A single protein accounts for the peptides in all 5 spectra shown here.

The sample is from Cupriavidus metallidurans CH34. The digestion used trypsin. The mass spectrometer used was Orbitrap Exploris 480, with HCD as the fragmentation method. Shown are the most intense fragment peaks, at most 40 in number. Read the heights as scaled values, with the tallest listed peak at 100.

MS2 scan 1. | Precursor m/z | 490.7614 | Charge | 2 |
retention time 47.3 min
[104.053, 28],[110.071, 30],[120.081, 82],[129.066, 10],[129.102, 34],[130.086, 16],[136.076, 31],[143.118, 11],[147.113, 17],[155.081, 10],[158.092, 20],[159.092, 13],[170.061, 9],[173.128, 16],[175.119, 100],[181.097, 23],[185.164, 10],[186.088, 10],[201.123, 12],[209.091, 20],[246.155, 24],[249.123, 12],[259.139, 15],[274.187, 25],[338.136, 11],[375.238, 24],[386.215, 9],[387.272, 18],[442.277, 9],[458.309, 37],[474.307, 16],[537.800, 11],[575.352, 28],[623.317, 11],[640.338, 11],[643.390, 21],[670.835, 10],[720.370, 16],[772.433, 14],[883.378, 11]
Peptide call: [-17.0265]-QPEGQALVR
Match confidence: secure, 99%
Competing matches: nothing close
Assignments:
175.119  y(1)
274.187  y(2)
387.272  y(3)
458.309  y(4)
643.390  y(6)
772.433  y(7)
209.091  b(2)
338.136  b(3)
158.092  y(1)-NH3
181.097  a(2)

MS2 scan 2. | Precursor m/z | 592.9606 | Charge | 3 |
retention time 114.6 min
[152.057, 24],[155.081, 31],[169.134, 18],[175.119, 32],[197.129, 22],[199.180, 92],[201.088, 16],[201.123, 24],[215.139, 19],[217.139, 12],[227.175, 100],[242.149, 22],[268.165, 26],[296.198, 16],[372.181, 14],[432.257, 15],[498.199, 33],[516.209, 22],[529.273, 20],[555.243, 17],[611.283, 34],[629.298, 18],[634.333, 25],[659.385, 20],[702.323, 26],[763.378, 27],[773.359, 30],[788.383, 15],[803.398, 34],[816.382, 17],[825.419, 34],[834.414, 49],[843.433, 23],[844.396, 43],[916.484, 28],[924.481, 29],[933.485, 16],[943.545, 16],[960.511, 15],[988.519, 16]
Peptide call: RDEPGFAAVAEAMSGLR
Match confidence: secure, 99%
Competing matches: nothing close
Assignments:
175.119  y(1)
432.257  y(4)
634.333  y(6)
763.378  y(7)
834.414  y(8)
933.485  y(9)
702.323  b(6)
773.359  b(7)
844.396  b(8)
529.273  y(11)-H2O²⁺
242.149  int. AAV

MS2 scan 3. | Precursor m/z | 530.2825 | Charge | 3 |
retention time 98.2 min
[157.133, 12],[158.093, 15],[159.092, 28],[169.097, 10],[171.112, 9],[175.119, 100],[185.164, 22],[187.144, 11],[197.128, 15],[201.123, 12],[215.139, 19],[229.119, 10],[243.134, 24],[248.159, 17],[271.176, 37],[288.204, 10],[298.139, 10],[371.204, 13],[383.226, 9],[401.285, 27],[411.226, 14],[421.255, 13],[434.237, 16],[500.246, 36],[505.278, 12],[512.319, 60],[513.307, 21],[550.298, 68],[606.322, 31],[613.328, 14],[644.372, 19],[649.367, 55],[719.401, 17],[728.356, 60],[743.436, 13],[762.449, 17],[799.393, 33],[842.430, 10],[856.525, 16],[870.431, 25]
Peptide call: RVDEIDAAITAWTK
Match confidence: secure, 99%
Competing matches: nothing close
Assignments:
248.159  y(2)
434.237  y(3)
505.278  y(4)
606.322  y(5)
719.401  y(6)
371.204  b(3)
500.246  b(4)
613.328  b(5)
728.356  b(6)
799.393  b(7)
870.431  b(8)
842.430  a(8)
159.092  imm(W)

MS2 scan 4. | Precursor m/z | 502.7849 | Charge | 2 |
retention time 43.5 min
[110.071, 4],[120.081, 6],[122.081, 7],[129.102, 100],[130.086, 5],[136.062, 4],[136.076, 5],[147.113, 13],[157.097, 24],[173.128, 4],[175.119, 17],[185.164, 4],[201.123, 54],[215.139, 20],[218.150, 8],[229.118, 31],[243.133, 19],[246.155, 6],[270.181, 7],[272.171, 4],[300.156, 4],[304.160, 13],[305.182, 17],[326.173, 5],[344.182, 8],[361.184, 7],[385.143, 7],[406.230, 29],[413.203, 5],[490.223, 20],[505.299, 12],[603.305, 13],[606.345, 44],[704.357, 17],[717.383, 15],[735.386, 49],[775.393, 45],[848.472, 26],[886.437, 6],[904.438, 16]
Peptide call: GVIETVTSAK
Match confidence: secure, 99%
Competing matches: nothing close
Assignments:
147.113  y(1)
218.150  y(2)
305.182  y(3)
406.230  y(4)
505.299  y(5)
606.345  y(6)
735.386  y(7)
848.472  y(8)
157.097  b(2)
270.181  b(3)
130.086  y(1)-NH3
201.123  y(2)-NH3
717.383  y(7)-H2O
129.102  a(2)
215.139  int. IE-CO
243.133  int. IE
326.173  int. IET-H2O
344.182  int. IET

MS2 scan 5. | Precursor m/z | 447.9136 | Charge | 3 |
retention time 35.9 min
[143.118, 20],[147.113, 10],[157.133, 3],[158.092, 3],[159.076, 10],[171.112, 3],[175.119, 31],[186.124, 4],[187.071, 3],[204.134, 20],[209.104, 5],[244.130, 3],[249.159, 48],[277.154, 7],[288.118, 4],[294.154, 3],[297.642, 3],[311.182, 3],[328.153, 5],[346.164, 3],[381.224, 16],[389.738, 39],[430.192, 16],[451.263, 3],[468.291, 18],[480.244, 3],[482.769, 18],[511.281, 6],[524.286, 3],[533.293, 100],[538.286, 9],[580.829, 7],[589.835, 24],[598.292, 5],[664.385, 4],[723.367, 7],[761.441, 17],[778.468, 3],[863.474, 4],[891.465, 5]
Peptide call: YLTGEPGRPPVR
Match confidence: secure, 99%
Competing matches: nothing close
Assignments:
175.119  y(1)
186.124  y(3)²⁺
468.291  y(4)
778.468  y(7)
389.738  y(7)²⁺
482.769  y(9)²⁺
533.293  y(10)²⁺
589.835  y(11)²⁺
277.154  b(2)
158.092  y(1)-NH3
451.263  y(4)-NH3
664.385  y(6)-NH3
761.441  y(7)-NH3
381.224  y(7)-NH3²⁺
524.286  y(10)-H2O²⁺
580.829  y(11)-H2O²⁺
249.159  a(2)
159.076  int. TG
187.071  int. GE
288.118  int. TGE
311.182  int. PGR

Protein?
L-carnitine dehydratase/bile acid-inducible protein (Rmet_2125, Q1LLH2).

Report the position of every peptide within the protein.
QPEGQALVR (76-84), RDEPGFAAVAEAMSGLR (134-150), YLTGEPGRPPVR (151-162), RVDEIDAAITAWTK (284-297), GVIETVTSAK (334-343).

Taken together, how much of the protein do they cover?
Coverage = 62/398 residues = 16%.